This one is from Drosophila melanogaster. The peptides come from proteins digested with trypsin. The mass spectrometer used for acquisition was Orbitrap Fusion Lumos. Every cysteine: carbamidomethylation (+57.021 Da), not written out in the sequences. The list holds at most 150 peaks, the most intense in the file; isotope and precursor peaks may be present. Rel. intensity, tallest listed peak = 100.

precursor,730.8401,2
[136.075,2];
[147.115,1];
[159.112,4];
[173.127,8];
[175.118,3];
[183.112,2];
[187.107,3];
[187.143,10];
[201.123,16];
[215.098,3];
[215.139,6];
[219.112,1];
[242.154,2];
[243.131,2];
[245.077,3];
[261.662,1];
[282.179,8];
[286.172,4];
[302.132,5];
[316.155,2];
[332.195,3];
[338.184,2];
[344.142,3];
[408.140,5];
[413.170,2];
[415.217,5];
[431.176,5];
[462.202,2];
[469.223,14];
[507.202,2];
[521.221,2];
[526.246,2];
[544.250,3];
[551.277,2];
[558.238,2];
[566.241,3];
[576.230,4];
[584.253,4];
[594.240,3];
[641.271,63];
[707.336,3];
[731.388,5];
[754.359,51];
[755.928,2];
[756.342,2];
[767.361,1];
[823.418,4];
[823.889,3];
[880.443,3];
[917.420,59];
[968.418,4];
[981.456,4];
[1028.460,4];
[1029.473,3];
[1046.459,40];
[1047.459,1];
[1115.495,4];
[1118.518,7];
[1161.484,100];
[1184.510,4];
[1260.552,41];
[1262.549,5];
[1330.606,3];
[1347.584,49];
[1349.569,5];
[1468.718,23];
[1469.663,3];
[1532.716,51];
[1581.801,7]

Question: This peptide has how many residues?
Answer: It has 12 residues.

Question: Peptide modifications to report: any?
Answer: No, there is none to report.

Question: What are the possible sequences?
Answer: ISVDEYIGDMYR
Certainty: 0.99

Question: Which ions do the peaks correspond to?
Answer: 136.075 [immonium Y], 159.112 [internal-SV-CO], 173.127 [a2], 175.118 [y1], 183.112 [b2-H2O], 187.107 [internal-SV], 201.123 [b2], 245.077 [internal-DE], 282.179 [b3-H2O], 302.132 [internal-SVD], 338.184 [y2], 344.142 [internal-VDE], 408.140 [internal-DEY], 415.217 [b4], 431.176 [internal-SVDE], 469.223 [y3], 521.221 [internal-DEYI], 526.246 [b5-H2O], 566.241 [y4-H2O], 584.253 [y4], 641.271 [y5], 707.336 [b6], 754.359 [y6], 917.420 [y7], 1028.460 [y8-H2O], 1029.473 [y8-H2O isotope], 1046.459 [y8], 1047.459 [y8 isotope], 1161.484 [y9], 1260.552 [y10], 1347.584 [y11]

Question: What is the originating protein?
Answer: Reticulocalbin-3 (scf, Q9W0H8), residues 221 to 232.